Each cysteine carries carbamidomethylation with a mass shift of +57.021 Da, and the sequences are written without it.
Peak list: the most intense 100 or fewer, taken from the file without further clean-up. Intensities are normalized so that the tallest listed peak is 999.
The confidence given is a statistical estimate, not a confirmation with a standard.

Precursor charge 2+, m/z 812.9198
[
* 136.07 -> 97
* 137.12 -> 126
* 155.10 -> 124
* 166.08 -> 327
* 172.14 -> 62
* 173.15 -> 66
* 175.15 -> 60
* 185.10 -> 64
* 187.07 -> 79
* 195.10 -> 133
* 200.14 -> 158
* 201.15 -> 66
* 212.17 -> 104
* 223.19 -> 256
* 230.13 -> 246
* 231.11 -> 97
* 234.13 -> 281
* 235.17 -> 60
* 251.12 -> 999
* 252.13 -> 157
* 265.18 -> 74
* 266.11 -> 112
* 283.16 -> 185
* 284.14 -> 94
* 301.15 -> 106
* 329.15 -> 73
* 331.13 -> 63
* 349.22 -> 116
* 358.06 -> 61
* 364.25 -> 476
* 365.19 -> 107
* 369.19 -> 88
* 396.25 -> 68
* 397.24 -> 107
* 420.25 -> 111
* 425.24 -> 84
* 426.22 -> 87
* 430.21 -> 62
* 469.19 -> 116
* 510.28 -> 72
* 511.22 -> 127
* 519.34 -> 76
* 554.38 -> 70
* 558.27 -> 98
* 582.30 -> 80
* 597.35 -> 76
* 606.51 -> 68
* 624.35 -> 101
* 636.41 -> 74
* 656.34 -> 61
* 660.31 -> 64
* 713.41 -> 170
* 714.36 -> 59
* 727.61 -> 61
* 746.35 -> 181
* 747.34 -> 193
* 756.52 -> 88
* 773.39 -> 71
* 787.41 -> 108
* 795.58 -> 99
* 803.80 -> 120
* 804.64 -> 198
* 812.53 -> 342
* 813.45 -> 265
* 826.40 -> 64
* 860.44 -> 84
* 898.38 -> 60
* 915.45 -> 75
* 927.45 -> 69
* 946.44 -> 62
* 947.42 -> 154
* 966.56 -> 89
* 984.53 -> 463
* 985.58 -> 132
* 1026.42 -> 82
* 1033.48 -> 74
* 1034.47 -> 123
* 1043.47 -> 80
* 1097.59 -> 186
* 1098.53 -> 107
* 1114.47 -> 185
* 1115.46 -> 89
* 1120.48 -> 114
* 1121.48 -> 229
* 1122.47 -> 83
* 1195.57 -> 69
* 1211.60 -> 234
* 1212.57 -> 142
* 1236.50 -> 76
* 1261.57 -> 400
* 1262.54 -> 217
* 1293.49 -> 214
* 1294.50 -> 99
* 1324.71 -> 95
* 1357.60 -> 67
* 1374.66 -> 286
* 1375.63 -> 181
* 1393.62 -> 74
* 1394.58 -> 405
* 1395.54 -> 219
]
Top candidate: IHIFAQQNDQFQK(+8) (confidence 99%)
PTMs: a heavy SILAC label on K13
Chemical formula: C67[13C]6H109N19[15N]2O21
Monoisotopic mass: 1623.8249 Da
Precursor error: +0.1 ppm
Matched intensity: 37%
Cleavages seen: 11 of 12
Taxon: Homo sapiens
Precursor neutral mass: 1623.825 Da
Interpreted peaks: 251.12 is b2, 364.25 is b3, 1261.57 is y10, 1374.66 is y11, 223.19 is a2, 1262.54 is y10 iso1, 1114.47 is y9, 283.16 is y2, 1375.63 is y11 iso1, 511.22 is b4, 137.12 is y1-H2O, 155.10 is y1, 803.80 is p-H2O 2+, 266.11 is y2-NH3, 787.41 is y6, 365.19 is b3 iso1, 558.27 is y4, 1324.71 is b11-H2O, 1115.46 is y9 iso1, 756.52 is y12 2+, 1026.42 is y8-NH3, 1043.47 is y8, 582.30 is b5, 915.45 is y7, 265.18 is y2-H2O, 554.38 is a5, 1195.57 is b10, 1357.60 is y11-NH3, 430.21 is y3, 656.34 is y5-NH3, 898.38 is y7-NH3

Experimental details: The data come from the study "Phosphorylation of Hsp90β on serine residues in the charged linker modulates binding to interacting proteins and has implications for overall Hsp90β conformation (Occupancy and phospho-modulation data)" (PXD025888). Sampled organism(s): Homo sapiens. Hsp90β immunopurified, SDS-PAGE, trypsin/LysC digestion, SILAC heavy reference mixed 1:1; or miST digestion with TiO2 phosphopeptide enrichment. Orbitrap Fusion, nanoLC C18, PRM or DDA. MS/MS acquired on Orbitrap Fusion. MS2 resolution: low (0.5 m/z tolerance).